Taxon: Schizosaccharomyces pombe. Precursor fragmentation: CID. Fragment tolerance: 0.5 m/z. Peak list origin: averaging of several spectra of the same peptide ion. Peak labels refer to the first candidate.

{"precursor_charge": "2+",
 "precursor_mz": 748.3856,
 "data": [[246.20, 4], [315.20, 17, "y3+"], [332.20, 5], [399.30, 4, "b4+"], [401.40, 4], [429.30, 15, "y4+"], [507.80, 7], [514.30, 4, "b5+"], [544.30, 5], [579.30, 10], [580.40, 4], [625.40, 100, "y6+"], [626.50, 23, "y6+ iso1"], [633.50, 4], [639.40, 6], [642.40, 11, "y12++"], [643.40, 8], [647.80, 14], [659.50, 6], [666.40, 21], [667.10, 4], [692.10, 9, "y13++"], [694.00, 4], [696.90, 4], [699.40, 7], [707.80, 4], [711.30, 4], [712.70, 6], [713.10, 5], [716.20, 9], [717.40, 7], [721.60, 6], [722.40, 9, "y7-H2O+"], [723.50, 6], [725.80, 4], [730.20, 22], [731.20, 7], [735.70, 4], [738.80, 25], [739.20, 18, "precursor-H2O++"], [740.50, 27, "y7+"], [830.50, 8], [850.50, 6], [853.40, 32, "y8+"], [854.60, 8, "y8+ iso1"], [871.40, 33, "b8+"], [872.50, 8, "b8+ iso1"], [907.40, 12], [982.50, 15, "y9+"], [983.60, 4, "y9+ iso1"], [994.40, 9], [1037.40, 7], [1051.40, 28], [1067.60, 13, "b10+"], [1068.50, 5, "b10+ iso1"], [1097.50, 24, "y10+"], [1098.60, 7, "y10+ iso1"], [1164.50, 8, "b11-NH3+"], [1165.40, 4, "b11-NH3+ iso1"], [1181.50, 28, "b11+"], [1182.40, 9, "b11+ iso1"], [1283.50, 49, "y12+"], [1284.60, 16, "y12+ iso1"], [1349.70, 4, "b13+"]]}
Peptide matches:
#1 IVGEDEIDPVNPAK - almost certain, 99%
PTMs: none
Elemental formula: C65H106N16O24
Theoretical neutral mass: 1494.7566 Da
Matched intensity: 63%
Cleavages seen: 10 of 13
Species: Schizosaccharomyces pombe
Order not shown by the fragments: G3-E4, P9-V10, P12-A13